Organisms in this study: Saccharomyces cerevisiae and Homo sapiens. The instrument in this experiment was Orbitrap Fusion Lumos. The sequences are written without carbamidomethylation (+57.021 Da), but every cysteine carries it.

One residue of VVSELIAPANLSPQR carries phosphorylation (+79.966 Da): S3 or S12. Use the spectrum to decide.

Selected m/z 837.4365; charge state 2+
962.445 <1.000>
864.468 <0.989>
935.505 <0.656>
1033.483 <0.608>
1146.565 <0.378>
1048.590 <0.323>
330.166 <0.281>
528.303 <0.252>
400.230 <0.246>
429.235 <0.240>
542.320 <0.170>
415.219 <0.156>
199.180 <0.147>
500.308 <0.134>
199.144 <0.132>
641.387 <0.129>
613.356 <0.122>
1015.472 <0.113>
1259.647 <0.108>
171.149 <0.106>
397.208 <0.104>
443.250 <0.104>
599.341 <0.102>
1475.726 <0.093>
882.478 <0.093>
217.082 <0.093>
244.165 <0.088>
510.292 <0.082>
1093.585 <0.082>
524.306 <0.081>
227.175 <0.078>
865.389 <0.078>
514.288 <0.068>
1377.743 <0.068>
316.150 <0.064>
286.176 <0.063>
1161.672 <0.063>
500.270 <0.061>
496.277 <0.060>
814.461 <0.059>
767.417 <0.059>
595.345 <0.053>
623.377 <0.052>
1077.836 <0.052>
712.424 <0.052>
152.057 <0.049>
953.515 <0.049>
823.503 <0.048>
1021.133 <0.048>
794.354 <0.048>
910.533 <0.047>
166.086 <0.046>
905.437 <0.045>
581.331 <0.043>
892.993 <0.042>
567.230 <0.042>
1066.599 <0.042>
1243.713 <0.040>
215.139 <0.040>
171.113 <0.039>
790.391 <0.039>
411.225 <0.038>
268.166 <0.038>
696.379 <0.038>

S12 carries the modification: VVSELIAPANLS(ph)PQR. Evidence: y8 at 962.445, y9 at 1033.483 and y10 at 1146.565. Fits S12. Does not fit S3.

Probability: 99%
Fragment matches:
171.149,a2
199.144,b2
199.180,int. LI-CO
217.082,int. SE
227.175,int. LI
268.166,b3-H2O
286.176,b3
316.150,int. VSE
330.166,int. SEL
397.208,b4-H2O
400.230,y3
415.219,b4
429.235,int. VSEL
443.250,int. SELI
500.308,a5
510.292,b5-H2O
528.303,b5
567.230,y4
623.377,b6-H2O
641.387,b6
696.379,y6-H3PO4
712.424,b7
767.417,y7-H3PO4
794.354,y6
864.468,y8-H3PO4
865.389,y7
935.505,y9-H3PO4
962.445,y8
1015.472,y9-H2O
1033.483,y9
1048.590,y10-H3PO4
1146.565,y10
1161.672,y11-H3PO4
1259.647,y11
1377.743,y13-H3PO4
1475.726,y13